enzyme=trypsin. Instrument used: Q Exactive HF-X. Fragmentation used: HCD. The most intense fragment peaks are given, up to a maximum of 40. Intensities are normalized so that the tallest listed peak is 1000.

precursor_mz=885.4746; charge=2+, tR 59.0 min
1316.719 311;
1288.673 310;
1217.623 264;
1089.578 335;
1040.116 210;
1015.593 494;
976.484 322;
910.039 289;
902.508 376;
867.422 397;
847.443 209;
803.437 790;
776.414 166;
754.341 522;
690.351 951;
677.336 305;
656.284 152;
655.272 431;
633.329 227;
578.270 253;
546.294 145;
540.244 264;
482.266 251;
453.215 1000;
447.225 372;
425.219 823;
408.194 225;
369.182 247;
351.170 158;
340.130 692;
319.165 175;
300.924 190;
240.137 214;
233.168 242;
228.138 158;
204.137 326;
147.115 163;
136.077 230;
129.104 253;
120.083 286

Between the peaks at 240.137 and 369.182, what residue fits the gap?
The observed gap, 129.045, agrees with the residue mass of glutamate (E), 129.043.

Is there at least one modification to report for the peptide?
Yes, record cyclisation to pyroglutamate on the N-terminus.

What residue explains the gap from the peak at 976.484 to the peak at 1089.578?
The gap amounts to 113.094; the matching residue is leucine or isoleucine (L/I) at residue mass 113.084.

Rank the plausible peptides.
(pyro)-QKEIAQLEAVVMNEGK
How sure: 0.99
Next best: -

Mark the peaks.
y4 at 447.225, y10 at 1089.578, y2 at 204.137, y9 at 976.484, y12 at 1288.673, y6 at 677.336, y11 at 1217.623, y5 at 578.270, y1-H2O at 129.104, b4 at 482.266, b3 at 369.182, b2 at 240.137, y8 at 847.443, y1 at 147.115, b3-H2O at 351.170

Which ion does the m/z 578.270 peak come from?
Ion y5 is the peak at m/z 578.270: the last 5 residues (MNEGK), charge 1+.

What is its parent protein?
Aldehyde-alcohol dehydrogenase (adhE, A0AAW9JXB7, Carnobacterium maltaromaticum), residues 289 to 304.

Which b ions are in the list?
b2, b3 and b4.